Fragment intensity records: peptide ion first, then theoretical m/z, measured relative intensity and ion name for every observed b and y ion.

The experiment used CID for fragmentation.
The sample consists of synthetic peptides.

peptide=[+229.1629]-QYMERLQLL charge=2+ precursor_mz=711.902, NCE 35
mz=245.186 int=2 y2
mz=358.229 int=28 b1
mz=469.242 int=32 b5++
mz=521.292 int=25 b2
mz=525.784 int=9 b6++
mz=589.813 int=100 b7++
mz=642.430 int=34 y5
mz=646.355 int=72 b8++
mz=652.333 int=34 b3
mz=771.472 int=11 y6
mz=781.375 int=42 b4
mz=902.513 int=23 y7
mz=937.476 int=8 b5
mz=1050.560 int=6 b6
mz=1065.576 int=55 y8
mz=1178.619 int=8 b7

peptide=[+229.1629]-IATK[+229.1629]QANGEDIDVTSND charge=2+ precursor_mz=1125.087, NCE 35
mz=343.254 int=2 b1
mz=414.291 int=2 b2
mz=436.167 int=1 y4
mz=515.339 int=1 b3
mz=621.882 int=2 b8++
mz=650.263 int=1 y6
mz=686.403 int=7 b9++
mz=743.917 int=38 b10++
mz=763.347 int=4 y7
mz=800.459 int=15 b11++
mz=857.972 int=100 b12++
mz=867.921 int=3 y14++
mz=872.597 int=6 b4
mz=878.374 int=2 y8
mz=907.507 int=51 b13++
mz=958.030 int=21 b14++
mz=1000.656 int=9 b5
mz=1001.547 int=14 b15++
mz=1007.416 int=3 y9
mz=1058.568 int=22 b16++
mz=1064.438 int=7 y10
mz=1071.693 int=63 b6
mz=1178.481 int=3 y11
mz=1185.736 int=9 b7
mz=1242.757 int=3 b8
mz=1371.800 int=10 b9
mz=1377.576 int=2 y13
mz=1486.827 int=12 b10
mz=1599.911 int=10 b11
mz=1714.938 int=5 b12
mz=1734.834 int=1 y14
mz=1814.006 int=4 b13
mz=1835.882 int=1 y15
mz=1906.919 int=4 y16

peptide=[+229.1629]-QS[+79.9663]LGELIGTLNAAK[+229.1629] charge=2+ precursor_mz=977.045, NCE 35
mz=358.229 int=15 b1
mz=376.276 int=52 y1
mz=447.313 int=12 y2
mz=518.350 int=11 y3
mz=525.227 int=5 b2
mz=565.361 int=2 y9++
mz=629.882 int=3 y10++
mz=632.393 int=26 y4
mz=638.311 int=4 b3
mz=658.393 int=5 y11++
mz=695.333 int=9 b4
mz=714.935 int=12 y12++
mz=745.477 int=21 y5
mz=798.434 int=6 y13++
mz=824.375 int=27 b5
mz=846.525 int=21 y6
mz=903.546 int=100 y7
mz=937.459 int=99 b6
mz=1016.630 int=34 y8
mz=1050.543 int=43 b7
mz=1107.565 int=7 b8
mz=1129.714 int=39 y9
mz=1208.613 int=4 b9
mz=1258.757 int=8 y10
mz=1315.778 int=44 y11
mz=1321.697 int=2 b10
mz=1428.862 int=27 y12
mz=1435.740 int=6 b11
mz=1506.777 int=5 b12
mz=1577.814 int=11 b13
mz=1595.861 int=4 y13

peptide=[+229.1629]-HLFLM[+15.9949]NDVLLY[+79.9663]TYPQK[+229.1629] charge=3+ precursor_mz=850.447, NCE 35
mz=301.197 int=2 y3++
mz=376.276 int=14 y1
mz=382.729 int=1 y4++
mz=433.253 int=1 y5++
mz=444.254 int=1 b5++
mz=504.334 int=1 y2
mz=558.789 int=5 b7++
mz=601.387 int=100 y3
mz=608.323 int=9 b8++
mz=611.310 int=2 y7++
mz=627.382 int=2 b3
mz=664.865 int=14 b9++
mz=667.852 int=5 y8++
mz=717.386 int=2 y9++
mz=721.407 int=19 b10++
mz=740.466 int=2 b4
mz=764.450 int=12 y4
mz=831.921 int=11 y11++
mz=865.498 int=7 y5
mz=887.501 int=7 b5
mz=893.446 int=19 b12++
mz=961.980 int=7 y13++
mz=974.978 int=7 b13++
mz=1001.544 int=1 b6
mz=1023.504 int=1 b14++
mz=1035.515 int=1 y14++
mz=1087.533 int=2 b15++
mz=1092.057 int=1 y15++
mz=1108.528 int=5 y6
mz=1116.571 int=5 b7
mz=1215.639 int=7 b8
mz=1221.612 int=3 y7
mz=1328.723 int=6 b9
mz=1441.807 int=1 b10

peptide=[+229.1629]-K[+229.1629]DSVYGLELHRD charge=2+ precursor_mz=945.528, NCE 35
mz=427.205 int=1 y3
mz=540.289 int=6 y4
mz=554.824 int=2 b6++
mz=587.428 int=7 b1
mz=611.366 int=2 b7++
mz=669.331 int=2 y5
mz=675.887 int=7 b8++
mz=702.455 int=32 b2
mz=732.429 int=3 b9++
mz=782.416 int=1 y6
mz=789.487 int=3 b3
mz=800.959 int=8 b10++
mz=839.437 int=4 y7
mz=879.009 int=45 b11++
mz=888.555 int=100 b4
mz=1002.500 int=4 y8
mz=1051.619 int=3 b5
mz=1101.569 int=1 y9
mz=1108.640 int=2 b6
mz=1188.601 int=25 y10
mz=1221.724 int=3 b7
mz=1303.628 int=4 y11
mz=1350.767 int=9 b8
mz=1463.851 int=4 b9
mz=1600.910 int=2 b10

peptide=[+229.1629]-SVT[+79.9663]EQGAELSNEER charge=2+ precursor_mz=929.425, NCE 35
mz=304.162 int=12 y2
mz=317.202 int=12 b1
mz=416.271 int=16 b2
mz=433.204 int=5 y3
mz=474.225 int=1 y8++
mz=547.247 int=6 y4
mz=566.765 int=1 y10++
mz=597.285 int=6 b3
mz=631.286 int=5 y11++
mz=634.279 int=19 y5
mz=721.793 int=2 y12++
mz=726.327 int=13 b4
mz=747.363 int=40 y6
mz=771.328 int=3 y13++
mz=854.386 int=44 b5
mz=876.406 int=26 y7
mz=911.407 int=46 b6
mz=947.443 int=11 y8
mz=982.444 int=12 b7
mz=1004.464 int=45 y9
mz=1111.487 int=23 b8
mz=1132.523 int=42 y10
mz=1224.571 int=10 b9
mz=1261.566 int=100 y11
mz=1311.603 int=1 b10
mz=1425.646 int=4 b11
mz=1442.579 int=4 y12
mz=1541.648 int=2 y13
mz=1554.689 int=10 b12
mz=1683.731 int=12 b13

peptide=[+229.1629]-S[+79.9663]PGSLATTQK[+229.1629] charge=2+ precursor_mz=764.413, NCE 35
mz=376.276 int=19 y1
mz=397.169 int=47 b1
mz=489.295 int=1 y7++
mz=504.334 int=7 y2
mz=551.243 int=6 b3
mz=566.332 int=3 y9++
mz=605.382 int=12 y3
mz=638.275 int=4 b4
mz=706.430 int=71 y4
mz=751.359 int=2 b5
mz=777.467 int=20 y5
mz=822.396 int=10 b6
mz=890.551 int=15 y6
mz=923.444 int=2 b7
mz=977.583 int=8 y7
mz=1024.491 int=2 b8
mz=1034.604 int=2 y8
mz=1131.657 int=100 y9
mz=1152.550 int=8 b9

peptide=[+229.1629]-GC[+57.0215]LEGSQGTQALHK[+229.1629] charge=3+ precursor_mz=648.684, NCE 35
mz=188.642 int=1 y1++
mz=257.171 int=11 y2++
mz=287.192 int=2 b1
mz=313.713 int=5 y3++
mz=349.232 int=5 y4++
mz=376.276 int=27 y1
mz=413.261 int=4 y5++
mz=447.222 int=5 b2
mz=463.785 int=5 y6++
mz=492.295 int=5 y7++
mz=513.335 int=55 y2
mz=556.325 int=2 y8++
mz=560.306 int=19 b3
mz=599.841 int=8 y9++
mz=626.419 int=55 y3
mz=628.351 int=100 y10++
mz=689.349 int=20 b4
mz=692.873 int=2 y11++
mz=697.456 int=17 y4
mz=746.370 int=9 b5
mz=749.415 int=3 y12++
mz=784.888 int=10 b13++
mz=825.514 int=6 y5
mz=829.430 int=4 y13++
mz=833.402 int=11 b6
mz=926.562 int=3 y6
mz=961.461 int=11 b7
mz=983.584 int=2 y7
mz=1018.482 int=4 b8
mz=1119.530 int=5 b9
mz=1247.589 int=2 b10
mz=1318.626 int=4 b11
mz=1431.710 int=5 b12

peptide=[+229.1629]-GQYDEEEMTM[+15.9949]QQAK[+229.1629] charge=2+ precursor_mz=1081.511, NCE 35
mz=376.276 int=18 y1
mz=415.250 int=7 b2
mz=447.313 int=13 y2
mz=575.371 int=11 y3
mz=578.314 int=12 b3
mz=670.823 int=2 y9++
mz=693.341 int=100 b4
mz=703.430 int=14 y4
mz=822.383 int=12 b5
mz=850.465 int=2 y5
mz=938.419 int=5 y13++
mz=951.426 int=46 b6
mz=1082.554 int=1 y7
mz=1211.509 int=31 b8
mz=1312.557 int=18 b9
mz=1340.639 int=6 y9
mz=1459.592 int=7 b10
mz=1469.681 int=32 y10
mz=1584.708 int=4 y11
mz=1587.650 int=6 b11
mz=1715.709 int=4 b12
mz=1747.772 int=2 y12
mz=1786.746 int=7 b13

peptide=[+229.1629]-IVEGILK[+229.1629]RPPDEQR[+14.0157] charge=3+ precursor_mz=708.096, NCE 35
mz=317.193 int=21 y2
mz=343.254 int=6 b1
mz=442.323 int=3 b2
mz=446.236 int=22 y3
mz=456.238 int=1 y7++
mz=561.263 int=2 y4
mz=571.365 int=10 b3
mz=606.410 int=6 b7++
mz=628.387 int=3 b4
mz=634.867 int=2 y8++
mz=658.315 int=4 y5
mz=684.461 int=21 b8++
mz=691.409 int=4 y9++
mz=741.471 int=3 b5
mz=755.368 int=12 y6
mz=776.462 int=16 y11++
mz=781.513 int=1 b10++
mz=839.027 int=100 b11++
mz=840.983 int=7 y12++
mz=854.555 int=2 b6
mz=890.518 int=18 y13++
mz=903.548 int=53 b12++
mz=967.577 int=12 b13++
mz=1211.813 int=1 b7

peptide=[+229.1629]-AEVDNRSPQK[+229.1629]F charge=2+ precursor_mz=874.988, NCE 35
mz=301.207 int=5 b1
mz=430.250 int=15 b2
mz=457.748 int=1 b6++
mz=501.264 int=3 b7++
mz=523.344 int=7 y2
mz=529.318 int=6 b3
mz=553.319 int=56 y7++
mz=610.833 int=9 y8++
mz=613.820 int=2 b9++
mz=644.345 int=100 b4
mz=651.403 int=3 y3
mz=660.367 int=15 y9++
mz=724.888 int=4 y10++
mz=748.456 int=28 y4
mz=758.388 int=7 b5
mz=792.449 int=39 b10++
mz=835.488 int=28 y5
mz=914.489 int=12 b6
mz=991.589 int=5 y6
mz=1001.521 int=8 b7
mz=1105.632 int=92 y7
mz=1220.658 int=7 y8
mz=1226.633 int=4 b9
mz=1319.727 int=9 y9
mz=1448.770 int=4 y10

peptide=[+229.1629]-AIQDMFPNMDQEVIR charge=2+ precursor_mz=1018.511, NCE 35
mz=301.207 int=18 b1
mz=387.271 int=6 y3
mz=414.291 int=12 b2
mz=542.350 int=12 b3
mz=644.373 int=82 y5
mz=657.377 int=94 b4
mz=690.326 int=12 y11++
mz=759.400 int=12 y6
mz=788.417 int=29 b5
mz=868.411 int=6 y14++
mz=890.440 int=6 y7
mz=935.486 int=100 b6
mz=1101.536 int=71 y9
mz=1248.604 int=29 y10
mz=1379.645 int=59 y11
mz=1392.649 int=41 b10
mz=1494.672 int=12 y12
mz=1622.730 int=12 y13
mz=1735.814 int=12 y14
mz=1861.903 int=12 b14

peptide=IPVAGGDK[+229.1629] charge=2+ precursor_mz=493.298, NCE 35
mz=211.144 int=9 b2
mz=303.176 int=2 y4++
mz=310.213 int=9 b3
mz=338.695 int=2 y5++
mz=376.276 int=48 y1
mz=381.250 int=9 b4
mz=388.229 int=5 y6++
mz=436.756 int=100 y7++
mz=438.271 int=8 b5
mz=548.324 int=15 y3
mz=605.346 int=43 y4
mz=610.320 int=7 b7
mz=676.383 int=45 y5
mz=775.451 int=18 y6
mz=872.504 int=2 y7

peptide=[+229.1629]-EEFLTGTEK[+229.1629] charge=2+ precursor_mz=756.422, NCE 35
mz=359.213 int=37 b1
mz=376.276 int=46 y1
mz=488.255 int=82 b2
mz=505.318 int=20 y2
mz=606.366 int=22 y3
mz=635.324 int=100 b3
mz=663.387 int=86 y4
mz=764.435 int=63 y5
mz=849.456 int=45 b5
mz=877.519 int=63 y6
mz=906.477 int=17 b6
mz=1007.525 int=17 b7
mz=1024.588 int=74 y7
mz=1136.567 int=38 b8
mz=1153.630 int=46 y8